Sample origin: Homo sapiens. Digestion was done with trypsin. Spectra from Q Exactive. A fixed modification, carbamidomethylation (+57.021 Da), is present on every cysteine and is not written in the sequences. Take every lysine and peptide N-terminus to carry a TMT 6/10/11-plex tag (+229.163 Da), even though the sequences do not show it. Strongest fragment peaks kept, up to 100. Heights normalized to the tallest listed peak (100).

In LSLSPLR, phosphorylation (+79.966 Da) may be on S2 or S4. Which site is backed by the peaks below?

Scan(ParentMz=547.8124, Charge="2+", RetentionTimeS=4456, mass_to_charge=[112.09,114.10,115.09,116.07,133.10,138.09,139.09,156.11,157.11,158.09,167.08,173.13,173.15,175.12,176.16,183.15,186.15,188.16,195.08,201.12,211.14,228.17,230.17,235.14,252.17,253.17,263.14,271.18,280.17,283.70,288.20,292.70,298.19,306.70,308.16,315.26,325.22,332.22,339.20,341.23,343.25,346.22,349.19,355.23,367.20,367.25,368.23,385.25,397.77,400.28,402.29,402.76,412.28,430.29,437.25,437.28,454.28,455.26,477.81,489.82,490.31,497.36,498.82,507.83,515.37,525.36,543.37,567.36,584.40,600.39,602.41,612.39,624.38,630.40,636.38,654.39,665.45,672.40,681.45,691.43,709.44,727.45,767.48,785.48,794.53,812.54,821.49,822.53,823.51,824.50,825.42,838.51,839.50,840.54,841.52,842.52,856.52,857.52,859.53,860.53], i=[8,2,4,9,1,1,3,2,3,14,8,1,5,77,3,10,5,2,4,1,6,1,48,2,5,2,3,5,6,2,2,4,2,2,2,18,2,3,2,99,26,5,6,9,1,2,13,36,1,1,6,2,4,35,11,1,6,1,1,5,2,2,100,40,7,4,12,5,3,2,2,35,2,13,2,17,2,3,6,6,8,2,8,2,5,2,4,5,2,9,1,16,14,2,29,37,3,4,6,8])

The site is S4, and the peptide is written LSLS[+79.9663]PLR. The evidence from b2 at 430.29 and b3 at 543.37 fits S4 and not S2.

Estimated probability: 99%
Matched peaks: 175.12 -> y1, 288.20 -> y2, 385.25 -> y3, 343.25 -> b1, 430.29 -> b2, 543.37 -> b3, 157.11 -> y1-H2O, 158.09 -> y1-NH3, 271.18 -> y2-NH3, 367.25 -> y3-H2O, 368.23 -> y3-NH3, 454.28 -> y4-H3PO4, 567.36 -> y5-H3PO4, 654.39 -> y6-H3PO4, 412.28 -> b2-H2O, 525.36 -> b3-H2O, 612.39 -> b4-H3PO4, 709.44 -> b5-H3PO4, 822.53 -> b6-H3PO4, 315.26 -> a1, 402.29 -> a2, 515.37 -> a3, 498.82 -> precursor-H3PO4²⁺, 173.13 -> int(SL-CO), 183.15 -> int(PL-CO), 201.12 -> int(SL), 211.14 -> int(PL), 112.09 -> imm. R-NH3, 230.17 -> tag ion